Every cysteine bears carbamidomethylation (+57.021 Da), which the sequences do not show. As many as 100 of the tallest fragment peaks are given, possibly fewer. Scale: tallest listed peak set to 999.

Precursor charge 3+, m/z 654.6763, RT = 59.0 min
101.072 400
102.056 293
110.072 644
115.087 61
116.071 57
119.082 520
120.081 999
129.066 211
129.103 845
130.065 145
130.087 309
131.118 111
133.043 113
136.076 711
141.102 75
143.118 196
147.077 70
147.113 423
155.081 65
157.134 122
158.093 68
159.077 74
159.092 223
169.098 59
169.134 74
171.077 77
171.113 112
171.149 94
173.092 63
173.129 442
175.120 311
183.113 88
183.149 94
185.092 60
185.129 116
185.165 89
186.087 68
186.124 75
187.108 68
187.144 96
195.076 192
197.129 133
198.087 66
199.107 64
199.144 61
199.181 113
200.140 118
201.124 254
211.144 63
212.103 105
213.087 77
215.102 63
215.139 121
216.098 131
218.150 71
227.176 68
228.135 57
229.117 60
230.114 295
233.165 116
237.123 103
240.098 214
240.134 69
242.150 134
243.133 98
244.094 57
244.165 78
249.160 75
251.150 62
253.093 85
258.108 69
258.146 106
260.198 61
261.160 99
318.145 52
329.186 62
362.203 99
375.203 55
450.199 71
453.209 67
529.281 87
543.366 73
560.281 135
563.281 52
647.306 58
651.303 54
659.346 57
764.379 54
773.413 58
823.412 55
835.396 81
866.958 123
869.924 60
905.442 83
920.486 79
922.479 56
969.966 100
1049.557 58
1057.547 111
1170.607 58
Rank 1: TQSTNFLIHCLTALSQK, 90%
Mods: only the fixed ones
Formula: C85H140N24O27S
Error: +1.5 ppm
Share of listed intensity explained: 36%
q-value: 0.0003
Stretches of unproven order: T1-Q2, S3-I8, C10-L14, S15-Q16
Fragment assignments:
- Q immonium, 101.072
- H immonium, 110.072
- F immonium, 120.081
- y1-H2O, 129.103
- y1-NH3, 130.087
- C(cam) immonium, 133.043
- y1, 147.113
- y3-NH3 2+, 173.092
- b2-H2O, 212.103
- b2-NH3, 213.087
- b2, 230.114
- y2-NH3, 258.146
- y3, 362.203
- internal NFL, 375.203
- internal STNF, 450.199
- y9 2+, 529.281
- y15 2+, 866.958
- y8, 920.486
- y16-NH3 2+, 922.479
- y9, 1057.547

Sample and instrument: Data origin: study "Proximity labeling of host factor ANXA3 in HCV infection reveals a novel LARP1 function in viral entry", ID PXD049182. Sample conditions: organism: Homo sapiens; hepatitis C virus; strain: Huh7.5; material: cell lysate streptavidin pull-down; extract: biotinylated proteins, streptavidin enrichment, in-gel trypsin digest. Peptides were produced with trypsin as the protease. The instrument in this experiment was Q Exactive; ions were fragmented by HCD.